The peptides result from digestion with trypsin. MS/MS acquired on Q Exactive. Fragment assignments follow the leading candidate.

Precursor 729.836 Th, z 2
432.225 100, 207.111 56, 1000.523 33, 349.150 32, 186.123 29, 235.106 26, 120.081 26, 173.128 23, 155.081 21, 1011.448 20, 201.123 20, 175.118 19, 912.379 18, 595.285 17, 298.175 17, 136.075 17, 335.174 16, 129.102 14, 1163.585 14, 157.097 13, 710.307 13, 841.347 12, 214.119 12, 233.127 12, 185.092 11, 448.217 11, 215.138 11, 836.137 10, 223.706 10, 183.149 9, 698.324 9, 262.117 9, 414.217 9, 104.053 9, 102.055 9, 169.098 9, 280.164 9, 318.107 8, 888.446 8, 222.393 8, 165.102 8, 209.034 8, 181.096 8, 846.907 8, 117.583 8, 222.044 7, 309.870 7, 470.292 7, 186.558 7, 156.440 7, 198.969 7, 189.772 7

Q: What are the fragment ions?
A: y3 +GMK (335.17) | y4 +P (432.23) | y5 +Y (595.29) | y6 +D (710.31) | y7 +M (841.35) | y8 +A (912.38) | y9 +V (1011.45) | b2 +SF (235.11) | b3 +N (349.15) | b4 +V (448.22) | y1-18 (129.10) | y4-18 (414.22) | a2 (207.11) | internal PG (155.08) | internal NV-28 (186.12) | internal NV (214.12) | internal FN (262.12) | internal AMD (318.11) | immonium M (104.05) | immonium F (120.08) | immonium Y (136.08)

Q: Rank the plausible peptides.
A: SFNVVAMDYPGMK
Reliability: 0.99

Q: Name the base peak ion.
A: That peak, m/z 432.225, is y4: the last 4 residues (PGMK), charge 1+.

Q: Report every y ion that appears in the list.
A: y3, y4, y5, y6, y7, y8 and y9.

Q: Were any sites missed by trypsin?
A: None.

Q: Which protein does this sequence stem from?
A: Plastocyanin-like domain-containing protein (NITMOv2_4529, A0A0K2GIY6), residues 1223 to 1235.